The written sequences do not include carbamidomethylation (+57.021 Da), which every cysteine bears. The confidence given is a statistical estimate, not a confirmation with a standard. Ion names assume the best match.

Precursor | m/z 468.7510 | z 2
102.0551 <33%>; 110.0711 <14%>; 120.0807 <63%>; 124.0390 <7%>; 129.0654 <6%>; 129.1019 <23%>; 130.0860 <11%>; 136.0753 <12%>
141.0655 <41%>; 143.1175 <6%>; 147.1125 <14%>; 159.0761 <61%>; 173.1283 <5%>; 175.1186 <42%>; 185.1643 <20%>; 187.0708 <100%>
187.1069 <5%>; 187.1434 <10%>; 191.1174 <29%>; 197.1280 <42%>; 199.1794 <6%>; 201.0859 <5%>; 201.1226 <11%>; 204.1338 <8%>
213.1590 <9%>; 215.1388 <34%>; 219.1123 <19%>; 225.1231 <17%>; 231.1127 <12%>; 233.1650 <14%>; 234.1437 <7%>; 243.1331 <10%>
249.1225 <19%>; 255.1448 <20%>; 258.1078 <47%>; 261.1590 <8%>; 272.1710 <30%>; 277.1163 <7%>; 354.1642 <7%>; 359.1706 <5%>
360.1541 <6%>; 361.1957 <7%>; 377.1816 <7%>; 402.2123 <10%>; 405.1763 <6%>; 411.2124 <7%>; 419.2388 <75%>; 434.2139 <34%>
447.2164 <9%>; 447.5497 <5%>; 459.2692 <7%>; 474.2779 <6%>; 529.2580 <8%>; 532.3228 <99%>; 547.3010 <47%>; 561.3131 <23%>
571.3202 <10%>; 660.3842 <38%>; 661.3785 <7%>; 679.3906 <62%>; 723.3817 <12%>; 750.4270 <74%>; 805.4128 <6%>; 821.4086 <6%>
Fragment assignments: {"102.06": "E immonium", "120.08": "F immonium", "159.08": "a(2)", "175.12": "y(1)", "187.07": "b(2)", "191.12": "internal-AF-CO", "201.09": "internal-EA", "219.11": "internal-AF", "233.17": "internal-FI-CO", "255.14": "y(2)-NH3", "258.11": "b(3)", "261.16": "internal-FI", "272.17": "y(2)", "377.18": "a(4)", "402.21": "y(3)-NH3", "405.18": "b(4)", "419.24": "y(3)", "532.32": "y(4)", "679.39": "y(5)", "750.43": "y(6)"}
Rank 1: GEAFIFPR [99%]
Modified residues: none; Chemical formula: C45H65N11O11; Monoisotopic mass: 935.4865 Da; Error: +1.0 ppm; Share of listed intensity explained: 57%; Bond coverage: 6 of 7; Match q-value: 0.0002

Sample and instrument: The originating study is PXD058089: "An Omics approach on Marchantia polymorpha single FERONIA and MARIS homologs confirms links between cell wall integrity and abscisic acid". The sample was obtained from Marchantia polymorpha. The sample: run type: fraction series; material: thallus with rhizoids; pooled conditions: Tak-1, Tak-2, Mpfer-1, Mpmri-1; extract: strong cation exchange fractionation; fraction: SCX fraction 8. Proteins were cut into peptides with trypsin. Peptides were fragmented with HCD and the spectra were recorded on Q Exactive Plus.